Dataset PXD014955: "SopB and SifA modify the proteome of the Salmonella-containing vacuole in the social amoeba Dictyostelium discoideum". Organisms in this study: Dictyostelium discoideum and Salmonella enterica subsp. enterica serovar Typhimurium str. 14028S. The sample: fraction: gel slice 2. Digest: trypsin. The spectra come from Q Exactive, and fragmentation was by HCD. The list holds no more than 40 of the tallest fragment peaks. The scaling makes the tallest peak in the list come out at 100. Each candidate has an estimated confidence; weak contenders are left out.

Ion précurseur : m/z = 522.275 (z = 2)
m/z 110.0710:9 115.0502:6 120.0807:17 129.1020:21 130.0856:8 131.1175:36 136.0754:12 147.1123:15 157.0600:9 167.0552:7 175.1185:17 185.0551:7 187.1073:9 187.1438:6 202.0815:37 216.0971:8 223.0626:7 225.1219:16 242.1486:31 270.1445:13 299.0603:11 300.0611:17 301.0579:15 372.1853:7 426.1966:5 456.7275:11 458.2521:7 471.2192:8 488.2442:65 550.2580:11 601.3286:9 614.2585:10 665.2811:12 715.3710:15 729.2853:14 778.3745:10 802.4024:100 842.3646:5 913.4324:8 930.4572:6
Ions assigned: 175.1185 (y1 +R), 488.2442 (y4 +PSE), 601.3286 (y5 +I), 715.3710 (y6 +N), 802.4024 (y7 +S), 930.4572 (y8 +Q), 242.1486 (b2 +LQ), 471.2192 (y4-NH3), 913.4324 (y8-NH3), 456.7275 (y8-H2O²⁺), 225.1219 (b2-NH3), 426.1966 (b4-NH3), 202.0815 (int(SN)), 216.0971 (int(QS))
Peptide matches:
* LQSNIPSER (strong, 90%)
Modified residues: none
Intensity explained: 53%
Backbone bonds with an ion: 6 of 8
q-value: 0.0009
From protein: HEAT repeat-containing protein 1 homolog (heatr1, Q54ML4)
Species: Dictyostelium discoideum
Neutral mass: 1042.535 Da
Order taken from the database: P6-E8